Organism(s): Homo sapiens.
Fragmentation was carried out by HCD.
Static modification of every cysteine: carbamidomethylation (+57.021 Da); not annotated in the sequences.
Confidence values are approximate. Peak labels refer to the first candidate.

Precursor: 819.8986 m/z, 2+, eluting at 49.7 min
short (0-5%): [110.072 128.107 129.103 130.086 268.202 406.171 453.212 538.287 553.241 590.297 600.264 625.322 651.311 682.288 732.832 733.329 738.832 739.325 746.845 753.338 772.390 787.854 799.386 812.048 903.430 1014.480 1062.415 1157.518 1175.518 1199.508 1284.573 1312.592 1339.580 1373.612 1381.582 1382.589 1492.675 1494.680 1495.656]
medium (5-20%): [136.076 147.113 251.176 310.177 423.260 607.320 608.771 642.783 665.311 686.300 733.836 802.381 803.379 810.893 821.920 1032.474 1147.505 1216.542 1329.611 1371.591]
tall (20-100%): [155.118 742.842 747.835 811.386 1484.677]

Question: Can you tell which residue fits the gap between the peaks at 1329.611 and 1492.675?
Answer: The distance between the peaks is 163.064, which fits the residue mass of tyrosine (Y), 163.063.

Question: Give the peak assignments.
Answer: 147.113 -> y1 +K; 310.177 -> y2 +Y; 423.260 -> y3 +I; 538.287 -> y4 +D; 625.322 -> y5 +S; 772.390 -> y6 +F; 903.430 -> y7 +M; 1032.474 -> y8 +E; 607.320 -> b5; 1014.480 -> b8 +EMF; 1216.542 -> b10 +SD; 608.771 -> b10^2; 1329.611 -> b11 +I; 665.311 -> b11^2; 1492.675 -> b12 +Y; 746.845 -> b12^2; 129.103 -> y1-18; 130.086 -> y1-17; 733.836 -> y12-17^2; 251.176 -> b2-18; 590.297 -> b5-17; 1199.508 -> b10-17; 600.264 -> b10-17^2; 1312.592 -> b11-17; 128.107 -> a1; 810.893 -> prec-18^2; 811.386 -> prec-17^2; 110.072 -> immonium H; 136.076 -> immonium Y

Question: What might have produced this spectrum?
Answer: [Acetyl]-LISHNEMFSDIYK 0.99

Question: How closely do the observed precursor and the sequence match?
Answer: The m/z should be 819.8952 in theory, so the error is +4.1 ppm.

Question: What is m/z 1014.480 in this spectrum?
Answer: That peak, m/z 1014.480, is b8: the first 8 residues (LISHNEMF), charge 1+.